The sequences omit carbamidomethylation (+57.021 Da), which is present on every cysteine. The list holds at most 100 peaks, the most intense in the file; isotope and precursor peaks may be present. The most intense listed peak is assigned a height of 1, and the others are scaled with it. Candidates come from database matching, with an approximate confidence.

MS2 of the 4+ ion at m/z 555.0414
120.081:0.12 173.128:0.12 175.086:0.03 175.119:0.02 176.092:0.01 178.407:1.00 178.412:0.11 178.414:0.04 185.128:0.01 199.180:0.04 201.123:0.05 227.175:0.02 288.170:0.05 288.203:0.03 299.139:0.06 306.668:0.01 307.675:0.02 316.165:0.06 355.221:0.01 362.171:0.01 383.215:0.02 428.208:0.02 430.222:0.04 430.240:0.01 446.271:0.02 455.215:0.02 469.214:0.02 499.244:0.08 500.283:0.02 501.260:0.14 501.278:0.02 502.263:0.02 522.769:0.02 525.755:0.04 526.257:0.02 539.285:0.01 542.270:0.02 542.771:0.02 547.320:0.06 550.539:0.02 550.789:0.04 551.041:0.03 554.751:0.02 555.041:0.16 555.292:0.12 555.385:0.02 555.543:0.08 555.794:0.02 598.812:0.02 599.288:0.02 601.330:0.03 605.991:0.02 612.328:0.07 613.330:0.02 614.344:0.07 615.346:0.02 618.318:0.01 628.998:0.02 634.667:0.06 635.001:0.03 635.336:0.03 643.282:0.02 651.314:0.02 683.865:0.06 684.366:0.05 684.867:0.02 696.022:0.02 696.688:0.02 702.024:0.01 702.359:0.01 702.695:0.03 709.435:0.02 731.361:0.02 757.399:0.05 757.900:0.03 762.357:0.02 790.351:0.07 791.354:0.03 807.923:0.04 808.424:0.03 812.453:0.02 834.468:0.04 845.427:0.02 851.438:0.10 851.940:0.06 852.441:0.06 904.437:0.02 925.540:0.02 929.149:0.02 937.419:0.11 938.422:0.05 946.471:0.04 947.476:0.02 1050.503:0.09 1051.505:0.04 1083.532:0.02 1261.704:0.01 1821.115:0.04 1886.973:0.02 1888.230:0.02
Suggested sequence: IW[Oxidation]SLSTFGLLHTFVSEHAR (leaning)
What each peak is: 175.119 y_1+; 383.215 y_3+; 599.288 y_5+; 845.427 y_7+; 946.471 y_8+; 1083.532 y_9+; 542.270 y_9++; 598.812 y_10++; 683.865 y_12++; 757.399 y_13++; 807.923 y_14++; 634.667 y_17+++; 702.024 y_18+++; 316.165 b_2+; 288.170 a_2+; 550.539 precursor-H2O++++; 550.789 precursor-NH3++++; 555.041 precursor++++; 120.081 immonium F; 542.771 y_9++ isotope; 551.041 precursor-NH3++++ isotope; 555.292 precursor++++ isotope; 555.543 precursor++++ 2nd isotope; 555.794 precursor++++ 3rd isotope; 635.001 y_17+++ isotope; 635.336 y_17+++ 2nd isotope; 684.366 y_12++ isotope; 684.867 y_12++ 2nd isotope; 702.359 y_18+++ isotope; 702.695 y_18+++ 2nd isotope; 757.900 y_13++ isotope; 808.424 y_14++ isotope; 947.476 y_8+ isotope

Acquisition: The sample is from Homo sapiens. Cross-linking mass spectrometry was used to capture protein interactions within the DMXL1 complex, which relates to V-ATPase. DMXL1 tagged with mNeonGreen was affinity-purified from U2OS cells and the immune complexes were cross-linked on beads with DSSO. Sample conditions: strain: U2OS; material: cells; genotype: DMXL1-mNeonGreen tagged; extract: anti-mNeonGreen immunoprecipitate, DSSO cross-linked peptides. Protease used: trypsin. For these measurements the instrument was Orbitrap Fusion Lumos and fragmentation was done by HCD.